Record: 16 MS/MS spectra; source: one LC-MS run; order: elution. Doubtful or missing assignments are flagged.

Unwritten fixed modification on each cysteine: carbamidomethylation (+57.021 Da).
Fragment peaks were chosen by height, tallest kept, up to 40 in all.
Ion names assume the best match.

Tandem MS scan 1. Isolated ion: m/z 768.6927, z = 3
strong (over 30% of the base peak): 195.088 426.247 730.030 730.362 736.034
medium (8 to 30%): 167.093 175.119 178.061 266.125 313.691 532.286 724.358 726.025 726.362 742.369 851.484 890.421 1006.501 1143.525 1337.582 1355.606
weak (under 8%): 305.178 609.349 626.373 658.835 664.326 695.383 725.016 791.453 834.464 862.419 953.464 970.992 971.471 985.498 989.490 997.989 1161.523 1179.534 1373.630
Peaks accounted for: [(175.119, "y1"), (626.373, "y5"), (313.691, "y5++"), (851.484, "y8"), (426.247, "y8++"), (532.286, "y10++"), (195.088, "b2"), (266.125, "b3"), (664.326, "b7"), (890.421, "b9"), (609.349, "y5-NH3"), (305.178, "y5-NH3++"), (834.464, "y8-NH3"), (658.835, "y13-H3PO4++"), (970.992, "y19-H3PO4++"), (1006.501, "y20-H3PO4++"), (1143.525, "b12-H3PO4"), (1355.606, "b14-H3PO4"), (167.093, "a2"), (736.034, "precursor-H3PO4+++")]
Candidate: GHAGGQRPEPSS(ph)PDGPAPPTRR
Confidence: 0.80
Runners-up: GHAGGQRPEPS(ph)SPDGPAPPTRR [0.10]
Same sequence; the site is what is uncertain.
Protein match: GTP-binding protein REM 2 (Rem2, Q8VEL9)

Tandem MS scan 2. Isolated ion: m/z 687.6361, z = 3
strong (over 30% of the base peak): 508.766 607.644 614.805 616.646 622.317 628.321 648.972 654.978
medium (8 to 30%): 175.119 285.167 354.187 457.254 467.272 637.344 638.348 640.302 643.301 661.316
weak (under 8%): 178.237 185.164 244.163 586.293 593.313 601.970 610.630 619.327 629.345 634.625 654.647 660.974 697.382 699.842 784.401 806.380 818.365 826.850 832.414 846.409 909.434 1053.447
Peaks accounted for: [(175.119, "y1"), (457.254, "y4"), (508.766, "y9++"), (614.805, "y11++"), (285.167, "b2"), (784.401, "y7-NH3"), (699.842, "y13-H3PO4++"), (354.187, "b3-H3PO4"), (467.272, "b4-H3PO4"), (654.978, "precursor-H3PO4+++")]
Candidate: RQS(ph)LTS(ph)PDSQSTRPANR
Confidence: 0.85
Runners-up: none
Precursor mass error: +1.3 ppm
Protein match: HECT-type E3 ubiquitin transferase (Herc1, E9PZP8)

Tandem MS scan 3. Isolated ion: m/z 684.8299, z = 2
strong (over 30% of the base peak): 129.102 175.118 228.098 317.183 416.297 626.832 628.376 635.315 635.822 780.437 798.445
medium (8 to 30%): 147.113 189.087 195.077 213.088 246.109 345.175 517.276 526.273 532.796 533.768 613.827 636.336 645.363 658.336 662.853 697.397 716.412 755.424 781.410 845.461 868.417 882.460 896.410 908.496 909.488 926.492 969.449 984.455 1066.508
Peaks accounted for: [(147.113, "y1"), (416.297, "y3"), (628.376, "y5"), (189.087, "b2"), (246.109, "b3"), (345.175, "b4"), (129.102, "y1-H2O"), (697.397, "y6-H3PO4"), (798.445, "y7-H3PO4"), (228.098, "b3-H2O"), (317.183, "a4")]
Candidate: STGVQTS(ph)PDLRK
Confidence: 0.98
Runners-up: none
Precursor mass error: +0.5 ppm
Protein match: Inhibitory synaptic factor 2A (Insyn2a, Q3USH1)

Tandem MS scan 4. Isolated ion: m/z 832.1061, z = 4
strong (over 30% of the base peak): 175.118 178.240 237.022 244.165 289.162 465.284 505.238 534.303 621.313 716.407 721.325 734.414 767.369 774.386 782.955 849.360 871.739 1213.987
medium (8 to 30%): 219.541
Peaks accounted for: [(175.118, "y1"), (289.162, "y3"), (505.238, "y5"), (721.325, "y7"), (849.360, "y8"), (621.313, "b5")]
Candidate: TKEYVSNDATQSDDEEKLQS(ph)QQTDTDGGR
Confidence: 0.25
Runners-up: TKEYVS(ph)NDATQSDDEEKLQSQQTDTDGGR [0.10]; TKEYVSNDATQS(ph)DDEEKLQSQQTDTDGGR [0.10]; TKEY(ph)VSNDATQSDDEEKLQSQQTDTDGGR [0.05]
Same sequence; the site is what is uncertain.

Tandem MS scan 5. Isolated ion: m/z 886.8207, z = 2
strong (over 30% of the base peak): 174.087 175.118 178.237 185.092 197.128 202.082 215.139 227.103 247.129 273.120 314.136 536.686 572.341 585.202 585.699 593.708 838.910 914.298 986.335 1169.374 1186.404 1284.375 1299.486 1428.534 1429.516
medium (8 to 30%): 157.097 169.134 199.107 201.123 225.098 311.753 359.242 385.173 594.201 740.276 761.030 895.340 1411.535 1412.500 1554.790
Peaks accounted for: [(247.129, "y2"), (202.082, "b2"), (273.120, "b3"), (1169.374, "b10"), (1284.375, "b11"), (740.276, "b7-H3PO4"), (1186.404, "b11-H3PO4"), (593.708, "b11-H3PO4++"), (1299.486, "b12-H3PO4"), (1428.534, "b13-H3PO4"), (174.087, "a2")]
Candidate: NSATCHS(ph)EDSDLEID
Confidence: 0.50
Runners-up: NSAT(ph)CHSEDSDLEID [0.40]; NSATCHSEDS(ph)DLEID [0.05]
Same sequence; the site is what is uncertain.
Protein match: Phosducin-like protein (Pdcl, Q9DBX2)

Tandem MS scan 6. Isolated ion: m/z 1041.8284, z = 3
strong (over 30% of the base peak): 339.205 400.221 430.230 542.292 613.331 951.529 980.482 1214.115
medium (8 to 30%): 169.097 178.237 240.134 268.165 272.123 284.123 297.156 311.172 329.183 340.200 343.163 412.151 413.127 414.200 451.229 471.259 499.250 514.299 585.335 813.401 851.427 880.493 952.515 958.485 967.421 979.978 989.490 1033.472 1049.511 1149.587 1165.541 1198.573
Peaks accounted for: [(430.230, "y4"), (967.421, "y9"), (329.183, "b3"), (400.221, "b4"), (471.259, "b5"), (542.292, "b6"), (613.331, "b7"), (880.493, "b10"), (951.529, "b11"), (979.978, "b21++"), (499.250, "y5-H3PO4"), (311.172, "b3-H2O"), (514.299, "a6"), (585.335, "a7"), (169.097, "int(AP)"), (240.134, "int(AAP)"), (268.165, "int(PAV)"), (272.123, "int(AEA)"), (284.123, "int(PGE)"), (297.156, "int(PAQ)"), (339.205, "int(APAV)"), (343.163, "int(AEAA)"), (451.229, "int(PGPAQ)"), (980.482, "b21++ iso1")]
Candidate: KAEAAAAPAVAPGPAQPGHVS(ph)PTPATTS(ph)PGEK
Confidence: 0.75
Runners-up: KAEAAAAPAVAPGPAQPGHVSPT(ph)PATTS(ph)PGEK [0.10]
Same sequence; the site is what is uncertain.
Protein match: Numb-like protein (Numbl, O08919)

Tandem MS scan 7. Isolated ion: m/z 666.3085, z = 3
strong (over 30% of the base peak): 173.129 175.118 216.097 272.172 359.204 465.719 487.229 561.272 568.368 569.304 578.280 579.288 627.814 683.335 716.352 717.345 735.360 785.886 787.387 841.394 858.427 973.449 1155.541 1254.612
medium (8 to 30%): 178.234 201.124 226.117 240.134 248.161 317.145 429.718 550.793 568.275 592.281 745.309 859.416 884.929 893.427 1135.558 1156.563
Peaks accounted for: [(175.118, "y1"), (272.172, "y2"), (359.204, "y3"), (579.288, "y5"), (716.352, "y6"), (787.387, "y7"), (858.427, "y8"), (429.718, "y8++"), (973.449, "y9"), (487.229, "y9++"), (201.124, "b2"), (561.272, "y5-H2O"), (841.394, "y8-NH3"), (1155.541, "y11-H3PO4"), (578.280, "y11-H3PO4++"), (1254.612, "y12-H3PO4"), (627.814, "y12-H3PO4++"), (735.360, "y14-H3PO4++"), (785.886, "y15-H3PO4++"), (893.427, "y17-H3PO4++"), (173.129, "a2"), (216.097, "int(SQ)"), (317.145, "int(SQT)")]
Candidate: ISQTSQVS(ph)IDAAHGYSPR
Confidence: 0.99
Runners-up: none
Precursor mass error: -0.7 ppm
Protein match: Ryanodine receptor 2 (Ryr2, E9Q401)

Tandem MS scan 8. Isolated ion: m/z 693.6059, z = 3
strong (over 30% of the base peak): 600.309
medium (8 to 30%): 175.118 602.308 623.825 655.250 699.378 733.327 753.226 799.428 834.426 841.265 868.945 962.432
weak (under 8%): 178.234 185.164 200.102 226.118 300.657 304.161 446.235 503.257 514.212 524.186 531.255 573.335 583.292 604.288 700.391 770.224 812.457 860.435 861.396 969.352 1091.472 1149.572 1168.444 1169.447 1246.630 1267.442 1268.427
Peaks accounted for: [(175.118, "y1"), (304.161, "y2"), (604.288, "y4"), (733.327, "y5"), (861.396, "y6"), (962.432, "y7"), (1091.472, "y8"), (770.224, "b7"), (841.265, "b8")]
Candidate: RDS(ph)CGGGAFETQENWER
Confidence: 0.99
Runners-up: none
Precursor mass error: +0.5 ppm
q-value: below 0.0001
Protein match: Sterol regulatory element-binding protein cleavage-activating protein (Scap, Q6GQT6)

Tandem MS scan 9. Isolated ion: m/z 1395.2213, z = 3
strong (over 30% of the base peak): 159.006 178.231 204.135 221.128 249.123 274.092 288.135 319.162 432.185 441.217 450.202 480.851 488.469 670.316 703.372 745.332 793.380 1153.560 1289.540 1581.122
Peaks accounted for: none made
Candidate: no reliable match

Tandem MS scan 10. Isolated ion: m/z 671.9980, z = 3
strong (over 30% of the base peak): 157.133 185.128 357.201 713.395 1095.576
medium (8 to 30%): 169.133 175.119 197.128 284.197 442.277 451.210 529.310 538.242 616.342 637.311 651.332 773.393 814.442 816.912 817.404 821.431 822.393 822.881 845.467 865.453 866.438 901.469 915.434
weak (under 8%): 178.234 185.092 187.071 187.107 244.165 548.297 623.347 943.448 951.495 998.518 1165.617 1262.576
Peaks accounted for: [(175.119, "y1"), (442.277, "y4"), (529.310, "y5"), (616.342, "y6"), (713.395, "y7"), (357.201, "y7++"), (814.442, "y8"), (901.469, "y9"), (998.518, "y10"), (1095.576, "y11"), (548.297, "y11++"), (1262.576, "y12"), (915.434, "y17++"), (185.128, "b2"), (284.197, "b3"), (651.332, "y13-H3PO4++"), (773.393, "y15-H3PO4++"), (816.912, "y16-H3PO4++"), (866.438, "y17-H3PO4++"), (821.431, "b8-H3PO4"), (157.133, "a2"), (185.092, "int(SP)"), (187.107, "int(VS)")]
Candidate: AIVSPFHS(ph)PPSTPSSPGIR
Confidence: 0.99
Runners-up: none
Precursor mass error: +0.0 ppm
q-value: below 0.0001
Protein match: CapZ-interacting protein (Rcsd1, Q3UZA1)

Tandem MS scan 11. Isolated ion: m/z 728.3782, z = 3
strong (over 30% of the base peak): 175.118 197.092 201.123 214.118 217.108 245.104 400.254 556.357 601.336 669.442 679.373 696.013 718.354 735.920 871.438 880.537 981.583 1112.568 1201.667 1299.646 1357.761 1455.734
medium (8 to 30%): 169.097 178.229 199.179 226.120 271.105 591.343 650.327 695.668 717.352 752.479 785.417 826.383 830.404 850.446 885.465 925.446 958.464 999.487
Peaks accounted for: [(400.254, "y4"), (556.357, "y5"), (669.442, "y6"), (1299.646, "y11"), (650.327, "y11++"), (1455.734, "y13"), (214.118, "b2"), (785.417, "b8"), (752.479, "y7-H3PO4"), (880.537, "y8-H3PO4"), (981.583, "y9-H3PO4"), (1201.667, "y11-H3PO4"), (601.336, "y11-H3PO4++"), (1357.761, "y13-H3PO4"), (735.920, "y14-H3PO4++"), (197.092, "b2-NH3"), (201.123, "int(SL)")]
Candidate: VNNSSLIGVGYTQT(ph)LRPGVK
Confidence: 0.98
Runners-up: none
Precursor mass error: -0.9 ppm
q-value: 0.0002
Protein match: Non-selective voltage-gated ion channel VDAC2 (Vdac2, Q60930)

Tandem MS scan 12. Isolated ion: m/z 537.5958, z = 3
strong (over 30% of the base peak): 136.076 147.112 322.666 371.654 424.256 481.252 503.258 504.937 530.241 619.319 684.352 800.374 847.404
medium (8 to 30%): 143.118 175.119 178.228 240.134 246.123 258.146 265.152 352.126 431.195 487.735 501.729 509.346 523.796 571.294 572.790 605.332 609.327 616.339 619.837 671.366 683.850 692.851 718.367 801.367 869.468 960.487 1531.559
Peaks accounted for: [(147.112, "y1"), (609.327, "y5"), (869.468, "y7"), (371.654, "b5++"), (501.729, "b7++"), (530.241, "b8++"), (258.146, "y2-H2O"), (265.152, "b4-H3PO4++"), (322.666, "b5-H3PO4++"), (481.252, "b8-H3PO4++"), (619.319, "b10-H3PO4++"), (683.850, "b11-H3PO4++"), (504.937, "precursor-H3PO4+++"), (136.076, "Y immonium")]
Candidate: RRFS(ph)DFLGLYEK
Confidence: 0.99
Runners-up: none
Precursor mass error: +0.1 ppm
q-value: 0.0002
Protein match: Sorting nexin-1 (Snx1, Q9WV80)

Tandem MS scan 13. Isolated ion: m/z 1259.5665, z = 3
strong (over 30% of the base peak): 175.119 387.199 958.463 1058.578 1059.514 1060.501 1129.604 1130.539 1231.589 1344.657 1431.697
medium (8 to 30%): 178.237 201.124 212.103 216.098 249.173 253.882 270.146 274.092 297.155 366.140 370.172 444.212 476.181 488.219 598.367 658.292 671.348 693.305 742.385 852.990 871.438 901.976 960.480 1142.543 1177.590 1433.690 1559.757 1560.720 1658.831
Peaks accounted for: [(175.119, "y1"), (387.199, "y3"), (671.348, "y6"), (742.385, "y7"), (871.438, "y8"), (958.463, "y9"), (1059.514, "y10"), (1130.539, "y11"), (1231.589, "y12"), (1344.657, "y13"), (1431.697, "y14"), (1559.757, "y15"), (1658.831, "y16"), (370.172, "y3-NH3"), (1560.720, "y30-NH3++"), (201.124, "int(TV)"), (216.098, "int(SQ)"), (476.181, "int(SQME)"), (488.219, "int(QMEV)")]
Candidate: QEKS(ph)SDASSESVQTVSQMEVQSLTATSEAANVPDR
Confidence: 0.15
Runners-up: QEKSS(ph)DASSESVQTVSQMEVQSLTATSEAANVPDR [0.15]; QEKSSDAS(ph)SESVQTVSQMEVQSLTATSEAANVPDR [0.15]; QEKSSDASSES(ph)VQTVSQMEVQSLTATSEAANVPDR [0.10]
Same sequence; the site is what is uncertain.

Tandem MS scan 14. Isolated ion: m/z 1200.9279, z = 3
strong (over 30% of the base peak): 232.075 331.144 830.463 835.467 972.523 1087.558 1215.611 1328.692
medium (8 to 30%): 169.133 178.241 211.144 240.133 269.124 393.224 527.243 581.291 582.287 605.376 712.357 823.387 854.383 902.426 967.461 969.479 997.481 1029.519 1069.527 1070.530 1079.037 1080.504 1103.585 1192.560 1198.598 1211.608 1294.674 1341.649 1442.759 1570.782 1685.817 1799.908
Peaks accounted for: [(393.224, "y3"), (605.376, "y5"), (835.467, "y7"), (972.523, "y8"), (232.075, "b2"), (331.144, "b3"), (581.291, "b5"), (854.383, "b8"), (967.461, "b9"), (1080.504, "b19++")]
Candidate: ACVIHGTDLKDFTSEQIDEILQNHTEIVFAR as its M+1 isotope
Confidence: 0.90
Runners-up: none

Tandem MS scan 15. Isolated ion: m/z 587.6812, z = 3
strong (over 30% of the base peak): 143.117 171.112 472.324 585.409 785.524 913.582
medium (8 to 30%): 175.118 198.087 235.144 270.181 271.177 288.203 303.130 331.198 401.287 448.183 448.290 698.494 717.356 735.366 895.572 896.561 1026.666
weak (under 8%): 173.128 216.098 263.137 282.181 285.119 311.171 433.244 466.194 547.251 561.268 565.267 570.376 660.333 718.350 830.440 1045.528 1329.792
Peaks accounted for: [(175.118, "y1"), (288.203, "y2"), (401.287, "y3"), (472.324, "y4"), (585.409, "y5"), (698.494, "y6"), (785.524, "y7"), (913.582, "y8"), (1026.666, "y9"), (171.112, "b2"), (270.181, "b3"), (433.244, "b4"), (735.366, "b7"), (271.177, "y2-NH3"), (895.572, "y8-H2O"), (896.561, "y8-NH3"), (448.290, "y8-H2O++"), (717.356, "b7-H2O"), (830.440, "b8-H2O"), (1045.528, "b10-H2O"), (143.117, "a2"), (198.087, "int(NT-H2O)"), (216.098, "int(NT)"), (235.144, "int(VY-CO)"), (263.137, "int(VY)"), (285.119, "int(SNT-H2O)"), (303.130, "int(SNT)"), (466.194, "int(YSNT)")]
Candidate: AVVYSNTIQSIIAIIR
Confidence: 0.99
Runners-up: none
Precursor mass error: +1.2 ppm
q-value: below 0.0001
Protein match: Guanine nucleotide-binding protein G(i) subunit alpha-1 (Gnai1, B2RSH2)

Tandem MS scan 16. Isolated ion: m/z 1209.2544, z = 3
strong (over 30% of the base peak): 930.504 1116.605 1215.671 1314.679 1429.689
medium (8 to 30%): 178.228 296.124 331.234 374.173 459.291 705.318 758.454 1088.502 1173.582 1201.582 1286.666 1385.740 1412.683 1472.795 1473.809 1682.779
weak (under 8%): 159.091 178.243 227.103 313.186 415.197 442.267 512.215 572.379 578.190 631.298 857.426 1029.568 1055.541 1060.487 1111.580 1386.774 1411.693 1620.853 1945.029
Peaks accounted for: [(331.234, "y3"), (459.291, "y4"), (572.379, "y5"), (758.454, "y6"), (930.504, "y8"), (1029.568, "y9"), (1116.605, "y10"), (1215.671, "y11"), (1472.795, "y14"), (1412.683, "y26++"), (705.318, "b7"), (1088.502, "b11"), (1201.582, "b12"), (1314.679, "b13"), (1429.689, "b14"), (442.267, "y4-NH3"), (1411.693, "b14-H2O"), (1682.779, "b17-H3PO4"), (1173.582, "a12"), (1286.666, "a13"), (227.103, "int(PE)"), (313.186, "int(LQA)"), (374.173, "int(PEF)"), (415.197, "int(DWL)"), (159.091, "W immonium"), (1473.809, "y14 iso1")]
Candidate: TGSESSRPNTALLDPSS(ph)PEFSAVVSVGDWLQAIK
Confidence: 0.70
Runners-up: TGSESSRPNTALLDPS(ph)SPEFSAVVSVGDWLQAIK [0.15]
Same sequence; the site is what is uncertain.

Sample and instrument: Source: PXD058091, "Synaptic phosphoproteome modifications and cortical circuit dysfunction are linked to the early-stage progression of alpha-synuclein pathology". Biological source: Mus musculus. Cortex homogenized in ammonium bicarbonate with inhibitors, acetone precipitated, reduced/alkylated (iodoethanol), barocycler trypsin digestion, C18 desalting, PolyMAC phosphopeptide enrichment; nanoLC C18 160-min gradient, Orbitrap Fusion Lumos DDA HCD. Sample details: strain: C57; material: sensorimotor cortex homogenate; treatment: alpha-synuclein preformed fibrils; time: 3 months post-injection; extract: phosphopeptide enrichment (PolyMAC). Proteins were subjected to digestion with trypsin. Peptides were fragmented with HCD and the spectra were recorded on Orbitrap Fusion Lumos.